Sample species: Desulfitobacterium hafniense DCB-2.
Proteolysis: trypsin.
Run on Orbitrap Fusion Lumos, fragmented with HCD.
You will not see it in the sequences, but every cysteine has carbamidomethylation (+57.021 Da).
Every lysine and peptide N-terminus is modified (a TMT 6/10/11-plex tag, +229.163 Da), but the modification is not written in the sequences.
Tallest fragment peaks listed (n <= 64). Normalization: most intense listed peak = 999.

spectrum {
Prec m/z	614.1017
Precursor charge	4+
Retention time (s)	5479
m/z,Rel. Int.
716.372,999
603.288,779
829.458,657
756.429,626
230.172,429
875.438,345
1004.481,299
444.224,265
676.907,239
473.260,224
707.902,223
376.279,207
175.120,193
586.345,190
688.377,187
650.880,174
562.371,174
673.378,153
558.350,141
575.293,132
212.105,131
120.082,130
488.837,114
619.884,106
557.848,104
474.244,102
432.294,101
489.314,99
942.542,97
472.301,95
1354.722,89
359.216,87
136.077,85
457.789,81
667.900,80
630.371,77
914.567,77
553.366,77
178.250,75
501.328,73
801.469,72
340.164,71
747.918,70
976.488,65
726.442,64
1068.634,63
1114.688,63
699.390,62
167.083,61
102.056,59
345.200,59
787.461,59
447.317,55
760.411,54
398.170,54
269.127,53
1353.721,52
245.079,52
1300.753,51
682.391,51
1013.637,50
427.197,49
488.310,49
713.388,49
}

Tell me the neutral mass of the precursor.
2452.378 Da = 4 × (m/z − 1.00728).

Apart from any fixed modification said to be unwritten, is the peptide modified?
None.

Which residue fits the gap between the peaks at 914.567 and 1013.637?
Delta = 99.070; match: valine (V) (residue mass 99.068).

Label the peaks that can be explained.
- 175.120: y1
- 444.224: y4
- 914.567: y6
- 457.789: y6++
- 1013.637: y7
- 1114.688: y8
- 557.848: y8++
- 1300.753: y10
- 650.880: y10++
- 707.902: y11++
- 756.429: y12++
- 345.200: b1
- 474.244: b2
- 603.288: b3
- 716.372: b4
- 829.458: b5
- 942.542: b6
- 427.197: y4-NH3
- 699.390: y11-NH3++
- 747.918: y12-NH3++
- 575.293: a3
- 688.377: a4
- 212.105: internal PN
- 269.127: internal PNG
- 398.170: internal PNGE
- 102.056: immonium E
- 230.172: whole tag
- 558.350: y8++ iso1

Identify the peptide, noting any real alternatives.
DEEIIIPNGETVLKPGDR
How sure: very strong